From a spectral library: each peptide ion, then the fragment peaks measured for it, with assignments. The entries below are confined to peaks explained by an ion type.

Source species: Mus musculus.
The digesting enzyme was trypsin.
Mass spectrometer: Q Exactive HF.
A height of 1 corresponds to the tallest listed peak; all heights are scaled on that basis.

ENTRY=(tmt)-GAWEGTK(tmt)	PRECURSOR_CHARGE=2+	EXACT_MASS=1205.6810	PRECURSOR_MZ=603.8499
230.171 ... 1.000 "cleaved tag",
358.229 ... 0.571 "b2",
534.346 ... 0.467 "y3",
330.234 ... 0.382 "a2",
376.276 ... 0.321 "y1",
673.352 ... 0.316 "b4",
287.192 ... 0.290 "b1",
663.389 ... 0.265 "y4",
544.310 ... 0.254 "b3",
516.314 ... 0.250 "a3",
645.356 ... 0.182 "a4",
849.471 ... 0.150 "y5",
730.375 ... 0.131 "b5",
259.197 ... 0.113 "a1",
477.325 ... 0.111 "y2",
159.092 ... 0.084 "immonium W",
920.504 ... 0.072 "y6",
831.423 ... 0.071 "b6",
803.424 ... 0.066 "a6",
258.125 ... 0.023 "AW internal",
813.412 ... 0.017 "b6-H2O",
594.843 ... 0.017 "parent-H2O^2"
END
Reliability: 99%

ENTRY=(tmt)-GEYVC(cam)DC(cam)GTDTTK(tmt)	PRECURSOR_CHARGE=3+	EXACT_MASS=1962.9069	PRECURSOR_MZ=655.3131
579.299 ... 1.000 "b3",
416.235 ... 0.596 "b2",
376.276 ... 0.564 "y1",
678.367 ... 0.554 "b4",
230.171 ... 0.520 "cleaved tag",
477.324 ... 0.411 "y2",
133.043 ... 0.391 "immonium C(cam)",
578.372 ... 0.345 "y3",
551.304 ... 0.275 "a3",
650.372 ... 0.230 "a4",
953.426 ... 0.218 "b6",
693.399 ... 0.202 "y4",
276.065 ... 0.161 "C(cam)D internal",
136.076 ... 0.123 "immonium Y",
388.240 ... 0.115 "a2",
838.398 ... 0.089 "b5",
851.470 ... 0.073 "y6",
287.192 ... 0.071 "b1",
810.403 ... 0.067 "a5",
217.082 ... 0.062 "TD internal",
675.390 ... 0.055 "y4-H2O",
159.077 ... 0.055 "GT internal",
218.060 ... 0.052 "C(cam)G internal",
833.459 ... 0.048 "y6-H2O",
248.070 ... 0.038 "C(cam)D-CO internal",
794.454 ... 0.038 "y5",
141.066 ... 0.036 "GT-H2O internal",
459.313 ... 0.031 "y2-H2O",
436.097 ... 0.030 "C(cam)DC(cam) internal",
189.087 ... 0.029 "TD-CO internal"
END
Reliability: 99%

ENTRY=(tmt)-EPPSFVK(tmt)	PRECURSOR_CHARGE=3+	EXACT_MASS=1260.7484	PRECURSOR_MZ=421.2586
120.081 ... 1.000 "immonium F",
376.276 ... 0.883 "y1",
359.213 ... 0.772 "b1",
456.266 ... 0.450 "b2",
230.171 ... 0.443 "cleaved tag",
475.345 ... 0.421 "y2",
331.218 ... 0.182 "a1",
640.352 ... 0.165 "b4",
622.340 ... 0.162 "b4-H2O",
612.357 ... 0.081 "a4",
622.413 ... 0.059 "y3",
759.425 ... 0.058 "a5",
282.145 ... 0.053 "PPS internal",
264.135 ... 0.040 "PPS-H2O internal",
195.113 ... 0.035 "PP internal",
709.447 ... 0.031 "y4",
359.248 ... 0.028 "y1-NH3",
157.098 ... 0.023 "PS-CO internal",
185.092 ... 0.022 "PS internal",
429.215 ... 0.018 "PPSF internal",
787.419 ... 0.017 "b5"
END
Reliability: 99%